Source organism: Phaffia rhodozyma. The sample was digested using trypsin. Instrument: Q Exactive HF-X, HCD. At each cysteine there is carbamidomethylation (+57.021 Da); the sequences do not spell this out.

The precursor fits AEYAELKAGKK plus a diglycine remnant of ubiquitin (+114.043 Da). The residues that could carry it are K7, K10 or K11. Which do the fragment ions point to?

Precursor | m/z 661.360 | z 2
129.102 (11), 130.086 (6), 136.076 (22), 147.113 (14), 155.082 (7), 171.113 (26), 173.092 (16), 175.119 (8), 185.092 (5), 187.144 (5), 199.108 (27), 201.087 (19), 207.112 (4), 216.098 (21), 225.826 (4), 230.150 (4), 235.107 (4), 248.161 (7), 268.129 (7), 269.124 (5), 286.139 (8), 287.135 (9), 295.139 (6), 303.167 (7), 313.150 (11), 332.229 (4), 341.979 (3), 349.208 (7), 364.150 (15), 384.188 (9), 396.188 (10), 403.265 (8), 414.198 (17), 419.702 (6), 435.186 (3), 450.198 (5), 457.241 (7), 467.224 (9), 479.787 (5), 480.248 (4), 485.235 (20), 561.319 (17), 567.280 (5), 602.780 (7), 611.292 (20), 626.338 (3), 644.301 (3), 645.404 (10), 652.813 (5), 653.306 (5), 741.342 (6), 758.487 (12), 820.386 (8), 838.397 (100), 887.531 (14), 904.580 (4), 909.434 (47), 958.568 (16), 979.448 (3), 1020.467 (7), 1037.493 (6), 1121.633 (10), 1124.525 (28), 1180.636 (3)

K7 is the modified position, so the peptide reads AEYAELK(gg)AGKK. With the modification on K7 there is a fit to y3 at 332.229 and y4 at 403.265; with it on K10 there is not. Placement on K7 fits y1 at 147.113, y3 at 332.229 and y4 at 403.265; placement on K11 does not.

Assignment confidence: 99%
Peaks accounted for: 129.102: y1-H2O, 130.086: y1-NH3, 136.076: imm Y, 147.113: y1, 173.092: a2, 201.087: b2, 332.229: y3, 364.150: b3, 403.265: y4, 435.186: b4, 479.787: y8++, 561.319: y9++, 645.404: y5, 758.487: y6, 887.531: y7, 958.568: y8, 1121.633: y9
Probably mixed in: TPSQAPSSSMTTK (2+), giving 199.108: b2, 248.161: y2, 286.139: b3, 349.208: y3, 414.198: b4, 480.248: y4, 485.235: b5, 567.280: y5, 741.342: y7, 838.397: y8, 909.434: y9, 1037.493: y10, 1124.525: y11